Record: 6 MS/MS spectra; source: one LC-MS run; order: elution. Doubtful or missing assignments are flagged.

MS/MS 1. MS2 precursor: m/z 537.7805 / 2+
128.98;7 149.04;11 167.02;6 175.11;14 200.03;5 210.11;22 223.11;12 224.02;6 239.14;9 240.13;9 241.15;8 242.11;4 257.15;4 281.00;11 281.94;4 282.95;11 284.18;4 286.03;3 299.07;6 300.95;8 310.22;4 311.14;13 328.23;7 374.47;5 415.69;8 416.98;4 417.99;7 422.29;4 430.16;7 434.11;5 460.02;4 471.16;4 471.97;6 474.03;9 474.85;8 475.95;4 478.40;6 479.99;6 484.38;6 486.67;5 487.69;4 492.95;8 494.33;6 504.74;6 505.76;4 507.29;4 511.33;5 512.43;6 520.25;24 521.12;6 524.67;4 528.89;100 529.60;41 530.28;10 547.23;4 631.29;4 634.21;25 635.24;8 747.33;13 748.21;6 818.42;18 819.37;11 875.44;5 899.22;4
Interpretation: QQAISEKDR
Confidence in the match: 0.90
Calculated monoisotopic mass: 1073.5465 Da; Precursor mass error: -0.1 ppm; Matched intensity: 49%
Annotation: y1 175.11, b2-H2O 239.14, b2 257.15, b3-H2O 310.22, b3-NH3 311.14, b3 328.23, y8++ 474.03, b5-NH3 511.33, precursor-H2O++ 528.89, precursor-NH3++ 529.60, y4-NH3 530.28, y4 547.23, y5 634.21, y5 isotope 635.24, y6 747.33, y6 isotope 748.21, y7 818.42, y7 isotope 819.37

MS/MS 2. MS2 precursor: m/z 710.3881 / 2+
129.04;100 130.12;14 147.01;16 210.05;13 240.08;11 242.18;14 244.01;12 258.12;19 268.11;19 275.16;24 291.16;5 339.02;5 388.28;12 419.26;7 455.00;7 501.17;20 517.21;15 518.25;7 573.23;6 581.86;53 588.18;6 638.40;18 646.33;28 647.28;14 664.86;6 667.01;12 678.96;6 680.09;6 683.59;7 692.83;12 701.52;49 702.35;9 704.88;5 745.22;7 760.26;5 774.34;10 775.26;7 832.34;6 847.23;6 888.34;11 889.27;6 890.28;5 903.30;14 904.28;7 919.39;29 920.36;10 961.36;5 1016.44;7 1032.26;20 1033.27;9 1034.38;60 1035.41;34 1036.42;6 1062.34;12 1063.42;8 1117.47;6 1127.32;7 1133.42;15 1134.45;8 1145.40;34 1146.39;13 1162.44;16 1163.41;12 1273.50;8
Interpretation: SGLKDSSVEELKK
Confidence in the match: 0.99
Calculated monoisotopic mass: 1418.7617 Da; Precursor mass error: -0.0 ppm; Matched intensity: 74%
Annotation: y1-H2O 129.04, y1 147.01, b3-H2O 240.08, b3 258.12, y2 275.16, y3 388.28, b5 501.17, y4 517.21, y4 isotope 518.25, y10++ 581.86, b6 588.18, y11++ 638.40, y5 646.33, y5 isotope 647.28, y12++ 667.01, precursor-H2O++ 701.52, y6 745.22, b8 774.34, y7 832.34, b9 903.30, b9 isotope 904.28, y8 919.39, y8 isotope 920.36, y9-H2O 1016.44, b10 1032.26, b10 isotope 1033.27, y9 1034.38, y9 isotope 1035.41, a11 1117.47, b11-H2O 1127.32, b11 1145.40, b11 isotope 1146.39, y10 1162.44, y10 isotope 1163.41, b12 1273.50

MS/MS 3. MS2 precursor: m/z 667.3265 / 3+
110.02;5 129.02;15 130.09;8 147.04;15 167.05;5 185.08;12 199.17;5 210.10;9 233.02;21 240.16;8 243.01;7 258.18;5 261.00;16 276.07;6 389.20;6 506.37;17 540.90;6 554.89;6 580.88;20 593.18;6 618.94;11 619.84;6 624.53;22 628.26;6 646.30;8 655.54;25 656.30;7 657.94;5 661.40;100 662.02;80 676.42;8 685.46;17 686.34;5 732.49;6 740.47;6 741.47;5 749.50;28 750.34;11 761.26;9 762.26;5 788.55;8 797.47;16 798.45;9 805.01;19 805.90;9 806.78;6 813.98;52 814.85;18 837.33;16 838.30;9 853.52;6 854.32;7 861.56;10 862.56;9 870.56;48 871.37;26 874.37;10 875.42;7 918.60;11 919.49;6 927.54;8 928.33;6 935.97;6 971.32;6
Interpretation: EMIEKDQDHLDKEIEK
Confidence in the match: 0.99
Calculated monoisotopic mass: 1998.9568 Da; Precursor mass error: +0.4 ppm; Matched intensity: 56%
Annotation: imm(H) 110.02, y1-H2O 129.02, y1 147.04, a2 233.02, b2-H2O 243.01, y2-H2O 258.18, b2 261.00, y2 276.07, y3 389.20, y8++ 506.37, y14+++ 580.88, y15+++ 624.53, y5 646.30, precursor-H2O+++ 661.40, y11++ 685.46, y12++ 749.50, y6 761.26, y6 isotope 762.26, b13-H2O++ 797.47, y13-H2O++ 805.01, y13++ 813.98, y14-H2O++ 861.56, y14++ 870.56, y7 or b7 874.37, b15-H2O++ 918.60, y15++ 935.97, b8-H2O 971.32

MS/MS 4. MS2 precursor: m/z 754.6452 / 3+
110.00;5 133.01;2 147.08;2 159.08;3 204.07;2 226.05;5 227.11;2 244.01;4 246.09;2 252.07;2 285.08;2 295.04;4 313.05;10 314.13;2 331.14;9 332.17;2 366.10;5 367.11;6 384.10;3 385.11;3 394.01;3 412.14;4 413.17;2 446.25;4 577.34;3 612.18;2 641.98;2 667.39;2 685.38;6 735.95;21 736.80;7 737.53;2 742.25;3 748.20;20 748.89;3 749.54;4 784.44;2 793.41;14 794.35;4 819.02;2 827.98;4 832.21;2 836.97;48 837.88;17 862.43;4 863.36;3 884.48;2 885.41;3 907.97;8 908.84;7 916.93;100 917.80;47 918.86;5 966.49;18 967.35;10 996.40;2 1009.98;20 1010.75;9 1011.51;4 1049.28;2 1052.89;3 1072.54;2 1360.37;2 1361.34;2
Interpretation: ENSVC[Carbamidomethyl]SDTSESSAAEFDDRR
Confidence in the match: 0.95
Calculated monoisotopic mass: 2260.9138 Da; Precursor mass error: -0.0 ppm; Matched intensity: 52%
Annotation: b2-H2O 226.05, b2 244.01, b3-H2O or y2-H2O 313.05, y2 or b3 331.14, b4-H2O 412.14, y3 446.25, y10++ 577.34, y12++ 685.38, y13++ 735.95, y14++ 793.41, y15++ 836.97, y16++ 916.93, y17++ or b18++ 966.49, y18++ 1009.98

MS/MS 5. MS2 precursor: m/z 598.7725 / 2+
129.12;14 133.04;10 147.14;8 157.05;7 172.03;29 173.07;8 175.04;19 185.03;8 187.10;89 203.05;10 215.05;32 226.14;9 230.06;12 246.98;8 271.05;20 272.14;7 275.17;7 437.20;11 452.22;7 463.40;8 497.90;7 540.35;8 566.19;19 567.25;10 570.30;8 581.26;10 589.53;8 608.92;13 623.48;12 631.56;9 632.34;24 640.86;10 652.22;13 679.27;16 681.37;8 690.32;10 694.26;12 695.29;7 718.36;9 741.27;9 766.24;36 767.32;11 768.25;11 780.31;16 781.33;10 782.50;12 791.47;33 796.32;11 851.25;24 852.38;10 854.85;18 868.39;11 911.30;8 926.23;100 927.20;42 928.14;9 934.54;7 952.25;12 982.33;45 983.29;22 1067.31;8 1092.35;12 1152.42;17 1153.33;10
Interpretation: NGVC[Carbamidomethyl]SLEFDR
Confidence in the match: 0.95
Calculated monoisotopic mass: 1195.5292 Da; Precursor mass error: +1.1 ppm; Matched intensity: 30%
Annotation: y1-H2O 157.05, b2 172.03, y1 175.04, b3 271.05, y3 437.20, y4 566.19, y5 679.27, y6 766.24, y6 isotope 767.32, y7 926.23, y7 isotope 927.20

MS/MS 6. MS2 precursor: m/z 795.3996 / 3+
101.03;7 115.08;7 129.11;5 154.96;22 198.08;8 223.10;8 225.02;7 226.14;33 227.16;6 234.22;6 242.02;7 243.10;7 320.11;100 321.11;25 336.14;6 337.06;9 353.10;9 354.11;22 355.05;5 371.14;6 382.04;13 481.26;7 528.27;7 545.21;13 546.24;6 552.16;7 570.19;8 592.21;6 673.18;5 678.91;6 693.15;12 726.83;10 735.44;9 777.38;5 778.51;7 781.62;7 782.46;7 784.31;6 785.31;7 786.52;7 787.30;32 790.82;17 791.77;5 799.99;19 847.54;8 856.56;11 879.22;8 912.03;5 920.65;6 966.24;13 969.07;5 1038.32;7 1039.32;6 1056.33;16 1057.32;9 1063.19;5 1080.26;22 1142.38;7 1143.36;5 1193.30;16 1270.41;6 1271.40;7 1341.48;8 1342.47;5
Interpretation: none found

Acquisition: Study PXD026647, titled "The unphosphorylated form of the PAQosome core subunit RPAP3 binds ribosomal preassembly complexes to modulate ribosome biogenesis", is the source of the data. Sample: Homo sapiens. Experimental condition: strain: HEK293T; material: cells; extract: anti-FLAG affinity purification. Proteins were digested with trypsin. The spectra were recorded on Orbitrap Fusion. The fragment scans are low resolution (about ±0.5 m/z).